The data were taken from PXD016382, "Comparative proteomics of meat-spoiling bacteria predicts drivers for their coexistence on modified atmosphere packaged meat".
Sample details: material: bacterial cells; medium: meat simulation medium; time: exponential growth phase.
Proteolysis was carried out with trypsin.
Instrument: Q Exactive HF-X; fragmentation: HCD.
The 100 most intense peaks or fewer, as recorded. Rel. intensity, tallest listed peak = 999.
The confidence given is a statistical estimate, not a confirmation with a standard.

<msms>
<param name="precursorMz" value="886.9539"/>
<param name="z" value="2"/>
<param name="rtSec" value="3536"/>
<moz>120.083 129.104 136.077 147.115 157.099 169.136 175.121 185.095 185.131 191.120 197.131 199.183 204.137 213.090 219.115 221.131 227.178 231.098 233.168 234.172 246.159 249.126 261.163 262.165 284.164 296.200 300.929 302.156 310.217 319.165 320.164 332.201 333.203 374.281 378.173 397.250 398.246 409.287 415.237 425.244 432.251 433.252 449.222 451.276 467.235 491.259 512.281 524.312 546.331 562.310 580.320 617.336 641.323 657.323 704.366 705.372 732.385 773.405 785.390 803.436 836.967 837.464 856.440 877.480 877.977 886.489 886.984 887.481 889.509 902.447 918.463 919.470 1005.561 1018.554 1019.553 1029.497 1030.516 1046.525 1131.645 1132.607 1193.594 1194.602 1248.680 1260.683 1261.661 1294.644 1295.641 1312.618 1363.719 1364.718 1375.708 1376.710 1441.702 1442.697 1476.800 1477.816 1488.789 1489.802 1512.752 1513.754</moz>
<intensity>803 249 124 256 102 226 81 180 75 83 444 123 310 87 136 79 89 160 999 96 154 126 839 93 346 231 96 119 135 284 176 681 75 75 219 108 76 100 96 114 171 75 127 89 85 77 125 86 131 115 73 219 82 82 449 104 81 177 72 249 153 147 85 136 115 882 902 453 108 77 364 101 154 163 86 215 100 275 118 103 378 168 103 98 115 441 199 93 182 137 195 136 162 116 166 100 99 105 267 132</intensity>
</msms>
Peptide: FIAFTFQDVSGQIDGK, 0.90
Mods: none
Monoisotopic mass: 1771.8781 Da
Error: +8.5 ppm
Bond coverage: 13 of 15
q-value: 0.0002
Species: Carnobacterium maltaromaticum
Neutral mass: 1771.893 Da
Marked peaks: 120.083 is imm(F) | 129.104 is y1-H2O | 147.115 is y1 | 185.131 is internal IA | 191.120 is internal AF-CO | 204.137 is y2 | 219.115 is internal AF | 221.131 is internal FT-CO | 233.168 is a2 | 234.172 is a2 13C | 249.126 is internal FT | 261.163 is b2 | 262.165 is b2 13C | 302.156 is internal AFT-H2O | 319.165 is y3 | 320.164 is internal AFT | 332.201 is b3 | 333.203 is b3 13C | 432.251 is y4 | 433.252 is internal IAFT | 467.235 is internal AFTF | 562.310 is b5-H2O | 580.320 is b5 | 617.336 is y6 | 704.366 is y7 | 705.372 is y7 13C | 803.436 is y8 | 918.463 is y9 | 919.470 is y9 13C | 1029.497 is y10-NH3 | 1046.525 is y10 | 1193.594 is y11 | 1194.602 is y11 13C | 1294.644 is y12 | 1295.641 is y12 13C | 1441.702 is y13 | 1442.697 is y13 13C | 1512.752 is y14 | 1513.754 is y14 13C